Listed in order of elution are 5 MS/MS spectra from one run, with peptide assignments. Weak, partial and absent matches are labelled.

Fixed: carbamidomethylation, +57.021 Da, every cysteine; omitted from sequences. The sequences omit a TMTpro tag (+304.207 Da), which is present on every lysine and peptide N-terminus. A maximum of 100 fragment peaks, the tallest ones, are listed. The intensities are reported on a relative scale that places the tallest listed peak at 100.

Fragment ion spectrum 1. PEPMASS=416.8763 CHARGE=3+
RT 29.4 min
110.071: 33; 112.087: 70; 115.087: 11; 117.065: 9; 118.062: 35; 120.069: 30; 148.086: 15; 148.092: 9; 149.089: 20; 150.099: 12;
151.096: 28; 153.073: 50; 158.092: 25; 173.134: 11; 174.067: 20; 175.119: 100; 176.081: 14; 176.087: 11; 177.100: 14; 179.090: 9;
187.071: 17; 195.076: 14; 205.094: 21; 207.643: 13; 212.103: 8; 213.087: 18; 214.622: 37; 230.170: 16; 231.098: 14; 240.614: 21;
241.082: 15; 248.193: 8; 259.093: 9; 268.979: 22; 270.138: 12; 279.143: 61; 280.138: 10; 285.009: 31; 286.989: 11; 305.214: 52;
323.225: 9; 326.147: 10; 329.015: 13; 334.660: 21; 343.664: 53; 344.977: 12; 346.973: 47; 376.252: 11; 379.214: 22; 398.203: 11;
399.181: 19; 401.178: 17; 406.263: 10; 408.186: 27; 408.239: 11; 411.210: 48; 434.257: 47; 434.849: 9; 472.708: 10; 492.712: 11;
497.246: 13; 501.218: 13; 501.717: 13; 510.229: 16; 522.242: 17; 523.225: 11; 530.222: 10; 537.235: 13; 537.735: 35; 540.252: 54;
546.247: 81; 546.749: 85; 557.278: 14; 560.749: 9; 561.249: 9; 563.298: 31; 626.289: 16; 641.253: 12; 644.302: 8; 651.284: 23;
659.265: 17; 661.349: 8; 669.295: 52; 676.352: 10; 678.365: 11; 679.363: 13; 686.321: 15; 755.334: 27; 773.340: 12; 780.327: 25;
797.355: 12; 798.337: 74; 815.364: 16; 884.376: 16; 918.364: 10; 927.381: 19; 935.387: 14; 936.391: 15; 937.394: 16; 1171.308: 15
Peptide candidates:
#1 EEEEN[Ammonia-loss]RR, probability 75%
Precursor neutral mass: 1247.607 Da
Peak annotations:
| m/z | ion |
|---|---|
| 112.087 | immonium R-NH3 |
| 158.092 | y1-NH3 |
| 175.119 | y1 |
| 214.622 | y3++ |
| 270.138 | y4-H2O++ |
| 279.143 | y4++ |
| 305.214 | intact tag |
| 334.660 | y5-H2O++ |
| 343.664 | y5++ |
| 399.181 | y6-H2O++ |
| 406.263 | a1 |
| 408.186 | y6++ |
| 411.210 | y3-NH3 |
| 434.257 | b1 |
| 540.252 | y4-NH3 |
| 557.278 | y4 |
| 563.298 | b2 |
| 669.295 | y5-NH3 |
| 686.321 | y5 |
| 797.355 | y6-H2O |
| 798.337 | y6-NH3 |
| 815.364 | y6 |

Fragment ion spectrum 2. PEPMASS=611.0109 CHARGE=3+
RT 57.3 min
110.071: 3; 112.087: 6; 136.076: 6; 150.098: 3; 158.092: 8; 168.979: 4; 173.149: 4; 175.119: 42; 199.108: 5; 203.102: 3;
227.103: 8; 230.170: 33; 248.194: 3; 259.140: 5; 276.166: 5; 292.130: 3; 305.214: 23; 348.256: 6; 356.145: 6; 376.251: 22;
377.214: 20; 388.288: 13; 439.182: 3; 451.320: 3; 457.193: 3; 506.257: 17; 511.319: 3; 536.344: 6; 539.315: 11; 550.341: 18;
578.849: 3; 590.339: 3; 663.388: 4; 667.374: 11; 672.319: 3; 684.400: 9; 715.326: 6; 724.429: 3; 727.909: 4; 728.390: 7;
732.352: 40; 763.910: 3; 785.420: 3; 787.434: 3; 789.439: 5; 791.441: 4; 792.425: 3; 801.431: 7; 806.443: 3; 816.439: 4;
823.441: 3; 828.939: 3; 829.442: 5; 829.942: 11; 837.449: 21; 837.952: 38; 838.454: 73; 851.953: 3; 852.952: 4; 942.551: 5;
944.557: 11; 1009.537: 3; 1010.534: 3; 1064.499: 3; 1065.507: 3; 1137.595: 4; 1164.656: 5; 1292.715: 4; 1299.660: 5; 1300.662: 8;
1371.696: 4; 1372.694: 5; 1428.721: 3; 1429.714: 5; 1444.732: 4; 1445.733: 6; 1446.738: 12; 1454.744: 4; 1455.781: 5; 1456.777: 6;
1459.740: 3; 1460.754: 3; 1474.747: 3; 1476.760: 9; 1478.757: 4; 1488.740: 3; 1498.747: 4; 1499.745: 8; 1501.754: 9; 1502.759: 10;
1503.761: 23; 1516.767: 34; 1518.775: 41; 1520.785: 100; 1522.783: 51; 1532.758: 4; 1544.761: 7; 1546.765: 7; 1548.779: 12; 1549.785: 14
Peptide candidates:
#1 AYQKPEETTR, probability 99%
Calculated monoisotopic mass: 1830.0133 Da
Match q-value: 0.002
Protein's organism: Homo sapiens
Precursor neutral mass: 1830.011 Da
Order taken from the database: P5-E6
Peak annotations:
| m/z | ion |
|---|---|
| 112.087 | immonium R-NH3 |
| 136.076 | immonium Y |
| 158.092 | y1-NH3 |
| 175.119 | y1 |
| 259.140 | y2-NH3 |
| 276.166 | y2 |
| 305.214 | intact tag |
| 348.256 | a1 |
| 356.145 | int(PEE) |
| 376.251 | b1 |
| 377.214 | y3 |
| 457.193 | int(PEET) |
| 506.257 | y4 |
| 511.319 | a2 |
| 539.315 | b2 |
| 550.341 | b4++ |
| 663.388 | b6++ |
| 667.374 | b3 |
| 715.326 | y6-NH3 |
| 724.429 | int(YQK) |
| 727.909 | b7++ |
| 728.390 | y9++ |
| 732.352 | y6 |
| 1164.656 | y7 |
| 1292.715 | y8 |
| 1455.781 | y9 |
| 1456.777 | y9 isotope |

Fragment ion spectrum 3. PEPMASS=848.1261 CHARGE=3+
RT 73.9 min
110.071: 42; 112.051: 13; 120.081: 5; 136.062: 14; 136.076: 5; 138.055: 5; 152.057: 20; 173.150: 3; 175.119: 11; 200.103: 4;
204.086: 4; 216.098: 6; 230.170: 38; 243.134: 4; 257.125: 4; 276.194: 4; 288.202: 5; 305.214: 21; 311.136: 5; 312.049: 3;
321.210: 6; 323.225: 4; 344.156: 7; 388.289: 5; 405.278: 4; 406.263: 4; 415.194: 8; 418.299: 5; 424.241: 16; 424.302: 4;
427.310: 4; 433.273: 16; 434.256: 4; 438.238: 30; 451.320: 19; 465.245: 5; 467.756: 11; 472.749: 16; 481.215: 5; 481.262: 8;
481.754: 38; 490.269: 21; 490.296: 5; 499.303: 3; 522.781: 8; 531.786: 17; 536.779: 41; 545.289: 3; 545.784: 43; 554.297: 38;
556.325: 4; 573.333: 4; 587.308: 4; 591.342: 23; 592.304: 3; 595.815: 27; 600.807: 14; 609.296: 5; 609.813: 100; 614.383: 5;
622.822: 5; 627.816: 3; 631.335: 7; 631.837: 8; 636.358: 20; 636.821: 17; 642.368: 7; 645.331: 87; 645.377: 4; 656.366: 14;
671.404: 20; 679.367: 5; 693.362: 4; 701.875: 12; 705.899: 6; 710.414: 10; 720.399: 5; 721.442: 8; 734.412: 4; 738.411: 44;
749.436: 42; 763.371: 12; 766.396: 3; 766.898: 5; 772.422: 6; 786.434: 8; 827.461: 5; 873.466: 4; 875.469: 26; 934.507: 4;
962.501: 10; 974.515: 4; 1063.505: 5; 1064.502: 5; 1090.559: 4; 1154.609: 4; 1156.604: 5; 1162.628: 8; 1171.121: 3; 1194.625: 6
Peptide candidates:
#1 MKENAEVGTTSN[Deamidated]GYK, probability 90%
Calculated monoisotopic mass: 2541.3566 Da
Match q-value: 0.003
Protein's organism: Homo sapiens
Precursor neutral mass: 2541.356 Da
Order taken from the database: M1-E3, A5-E6
Peak annotations:
| m/z | ion |
|---|---|
| 136.076 | immonium Y |
| 305.214 | intact tag |
| 451.320 | y1 |
| 490.296 | b3-H2O++ |
| 499.303 | b3++ |
| 556.325 | b4++ |
| 614.383 | y2 |
| 656.366 | b6++ |
| 671.404 | y3 |
| 705.899 | b7++ |
| 734.412 | b8++ |
| 786.434 | y4 |
| 873.466 | y5 |
| 974.515 | y6 |

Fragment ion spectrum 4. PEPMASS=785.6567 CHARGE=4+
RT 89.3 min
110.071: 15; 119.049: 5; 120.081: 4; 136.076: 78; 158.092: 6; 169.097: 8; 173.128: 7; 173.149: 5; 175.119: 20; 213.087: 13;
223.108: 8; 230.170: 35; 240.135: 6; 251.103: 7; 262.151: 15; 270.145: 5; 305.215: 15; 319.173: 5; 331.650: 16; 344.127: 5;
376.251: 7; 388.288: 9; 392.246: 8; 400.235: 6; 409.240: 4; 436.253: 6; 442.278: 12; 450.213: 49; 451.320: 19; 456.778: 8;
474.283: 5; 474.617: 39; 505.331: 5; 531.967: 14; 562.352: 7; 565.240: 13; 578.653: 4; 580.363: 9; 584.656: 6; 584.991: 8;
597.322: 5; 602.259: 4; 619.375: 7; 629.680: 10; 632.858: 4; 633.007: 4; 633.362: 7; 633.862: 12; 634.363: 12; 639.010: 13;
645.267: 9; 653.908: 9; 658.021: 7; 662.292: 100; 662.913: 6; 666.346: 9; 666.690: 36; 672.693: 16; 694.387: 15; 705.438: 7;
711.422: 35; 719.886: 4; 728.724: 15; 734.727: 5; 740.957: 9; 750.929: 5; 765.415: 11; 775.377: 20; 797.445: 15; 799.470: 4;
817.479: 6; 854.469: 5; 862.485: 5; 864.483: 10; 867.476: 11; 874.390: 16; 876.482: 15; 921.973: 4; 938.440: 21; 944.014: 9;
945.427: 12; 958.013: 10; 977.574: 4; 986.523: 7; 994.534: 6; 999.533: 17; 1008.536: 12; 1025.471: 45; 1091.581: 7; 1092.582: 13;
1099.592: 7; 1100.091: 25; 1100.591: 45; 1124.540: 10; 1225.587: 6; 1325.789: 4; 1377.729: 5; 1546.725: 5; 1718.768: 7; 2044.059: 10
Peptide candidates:
#1 KANIRDN[Deamidated]GDGTYTVSYLPDMSGR, probability 98%
Calculated monoisotopic mass: 3138.5901 Da
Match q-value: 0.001
Protein's organism: Homo sapiens
Precursor neutral mass: 3138.598 Da
Order taken from the database: K1-D6, G8-D9, G10-T11, S21-G22
Peak annotations:
| m/z | ion |
|---|---|
| 136.076 | immonium Y |
| 158.092 | y1-NH3 |
| 175.119 | y1 |
| 213.087 | int(PD) |
| 223.108 | int(SY-CO) |
| 251.103 | int(SY) |
| 305.215 | intact tag |
| 319.173 | y3 |
| 331.650 | y6++ |
| 344.127 | int(PDM) |
| 450.213 | y4 |
| 474.617 | b7+++ |
| 531.967 | b9+++ |
| 565.240 | y5 |
| 584.656 | b11+++ |
| 584.991 | b11+++ isotope |
| 639.010 | b12+++ |
| 645.267 | y6-NH3 |
| 653.908 | b6++ |
| 662.292 | y6 |
| 672.693 | b13+++ |
| 711.422 | b7++ |
| 734.727 | b15+++ |
| 775.377 | y7 |
| 797.445 | b9++ |
| 867.476 | b11-H2O++ |
| 876.482 | b11++ |
| 938.440 | y8 |
| 958.013 | b12++ |
| 999.533 | b13-H2O++ |
| 1008.536 | b13++ |
| 1025.471 | y9 |
| 1092.582 | b15-H2O++ |
| 1124.540 | y10 |
| 1225.587 | y11 |
| 1546.725 | y14 |
| 1718.768 | y16 |

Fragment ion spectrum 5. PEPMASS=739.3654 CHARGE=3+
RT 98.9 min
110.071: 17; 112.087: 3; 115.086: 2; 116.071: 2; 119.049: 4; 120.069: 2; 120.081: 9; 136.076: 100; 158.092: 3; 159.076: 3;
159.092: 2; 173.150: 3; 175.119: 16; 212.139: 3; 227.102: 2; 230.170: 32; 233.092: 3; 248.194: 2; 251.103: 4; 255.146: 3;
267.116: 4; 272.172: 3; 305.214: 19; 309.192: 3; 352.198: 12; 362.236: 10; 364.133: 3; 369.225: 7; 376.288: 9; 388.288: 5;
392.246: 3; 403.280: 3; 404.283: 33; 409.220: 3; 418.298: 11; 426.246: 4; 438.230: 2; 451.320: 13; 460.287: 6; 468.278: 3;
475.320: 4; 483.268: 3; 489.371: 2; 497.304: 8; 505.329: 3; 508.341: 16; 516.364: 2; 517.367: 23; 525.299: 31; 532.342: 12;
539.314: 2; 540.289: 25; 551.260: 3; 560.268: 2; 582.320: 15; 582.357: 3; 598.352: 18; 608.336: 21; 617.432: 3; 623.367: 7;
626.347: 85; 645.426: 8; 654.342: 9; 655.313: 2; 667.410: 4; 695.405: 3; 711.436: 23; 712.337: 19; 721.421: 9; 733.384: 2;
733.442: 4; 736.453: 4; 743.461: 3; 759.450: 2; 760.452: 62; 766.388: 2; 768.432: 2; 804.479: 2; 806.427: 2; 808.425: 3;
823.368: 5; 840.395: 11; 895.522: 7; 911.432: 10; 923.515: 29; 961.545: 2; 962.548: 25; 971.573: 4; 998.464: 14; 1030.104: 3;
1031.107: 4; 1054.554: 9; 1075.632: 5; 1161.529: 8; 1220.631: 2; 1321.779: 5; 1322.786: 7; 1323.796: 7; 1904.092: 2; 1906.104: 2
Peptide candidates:
#1 LGGLDYMYSAQGN[Deamidated]GGGPPR with an M+1 precursor, probability 90%
Calculated monoisotopic mass: 2214.0700 Da
Protein's organism: Homo sapiens
Precursor neutral mass: 2215.074 Da (M+1 peak)
Order taken from the database: none
Peak annotations:
| m/z | ion |
|---|---|
| 112.087 | immonium R-NH3 |
| 136.076 | immonium Y |
| 158.092 | y1-NH3 |
| 175.119 | y1 |
| 255.146 | y2-NH3 |
| 272.172 | y2 |
| 305.214 | intact tag |
| 352.198 | y3-NH3 |
| 369.225 | y3 |
| 409.220 | y4-NH3 |
| 418.298 | b1 |
| 426.246 | y4 |
| 475.320 | b2 |
| 483.268 | y5 |
| 532.342 | b3 |
| 540.289 | y6 |
| 617.432 | a4 |
| 645.426 | b4 |
| 655.313 | y7 |
| 712.337 | y8 |
| 760.452 | b5 |
| 823.368 | y9-NH3 |
| 840.395 | y9 |
| 895.522 | a6 |
| 911.432 | y10 |
| 923.515 | b6 |
| 998.464 | y11 |
| 1054.554 | b7 |
| 1161.529 | y12 |

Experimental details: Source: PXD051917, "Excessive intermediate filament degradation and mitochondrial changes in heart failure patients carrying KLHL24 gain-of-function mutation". Organism: Homo sapiens. The proteins were cleaved with trypsin. These are HCD spectra acquired on Orbitrap Exploris 480.